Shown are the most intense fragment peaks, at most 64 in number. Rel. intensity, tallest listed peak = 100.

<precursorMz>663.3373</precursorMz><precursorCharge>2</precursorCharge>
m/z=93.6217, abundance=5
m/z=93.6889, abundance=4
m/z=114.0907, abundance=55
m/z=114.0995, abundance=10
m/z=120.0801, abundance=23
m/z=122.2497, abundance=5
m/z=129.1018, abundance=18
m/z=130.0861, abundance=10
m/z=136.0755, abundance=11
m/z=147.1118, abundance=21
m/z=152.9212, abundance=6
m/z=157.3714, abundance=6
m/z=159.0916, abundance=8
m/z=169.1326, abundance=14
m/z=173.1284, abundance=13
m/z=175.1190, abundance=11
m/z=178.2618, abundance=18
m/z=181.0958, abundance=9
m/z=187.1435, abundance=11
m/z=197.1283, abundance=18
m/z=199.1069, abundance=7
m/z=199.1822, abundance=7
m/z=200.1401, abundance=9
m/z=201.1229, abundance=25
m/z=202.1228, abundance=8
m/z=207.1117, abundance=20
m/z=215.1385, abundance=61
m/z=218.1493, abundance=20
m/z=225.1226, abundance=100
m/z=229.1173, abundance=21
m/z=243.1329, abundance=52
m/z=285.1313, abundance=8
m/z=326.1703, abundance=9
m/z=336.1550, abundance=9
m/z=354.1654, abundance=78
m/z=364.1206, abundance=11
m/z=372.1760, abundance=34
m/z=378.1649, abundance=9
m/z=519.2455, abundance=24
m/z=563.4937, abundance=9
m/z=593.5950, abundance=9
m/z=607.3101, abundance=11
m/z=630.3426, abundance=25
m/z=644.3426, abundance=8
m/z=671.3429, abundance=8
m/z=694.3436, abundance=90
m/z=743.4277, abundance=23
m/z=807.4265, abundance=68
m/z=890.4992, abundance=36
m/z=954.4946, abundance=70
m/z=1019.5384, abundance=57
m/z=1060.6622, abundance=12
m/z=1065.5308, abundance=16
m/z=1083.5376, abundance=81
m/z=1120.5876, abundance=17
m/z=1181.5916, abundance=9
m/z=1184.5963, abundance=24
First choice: (ac)-VTEFLSM(ox)ELAK - strong, 85% or anything else - very weak, 15%
PTMs: acetylation on the N-terminus and oxidation on M7; Chemical formula: C59H96N12O20S; Precursor mass error: +1.2 ppm; Bonds covered: 7 of 10; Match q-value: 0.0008; Observed mass: 1324.660 Da; Stretches of unproven order: V1-T2, M7-L9
Fragment annotation:
147.1118	y1
218.1493	y2
607.3101	y5
694.3436	y6
807.4265	y7
954.4946	y8
1083.5376	y9
243.1329	b2
372.1760	b3
519.2455	b4
129.1018	y1-H2O
130.0861	y1-NH3
200.1401	y2-H2O
201.1229	y2-NH3
630.3426	y6-CH4SO
743.4277	y7-CH4SO
890.4992	y8-CH4SO
1019.5384	y9-CH4SO
1065.5308	y9-H2O
1120.5876	y10-CH4SO
225.1226	b2-H2O
354.1654	b3-H2O
114.0907	a1
215.1385	a2
378.1649	int. TEF
120.0801	imm F

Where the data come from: Digest: trypsin. Ion dissociation was performed by HCD.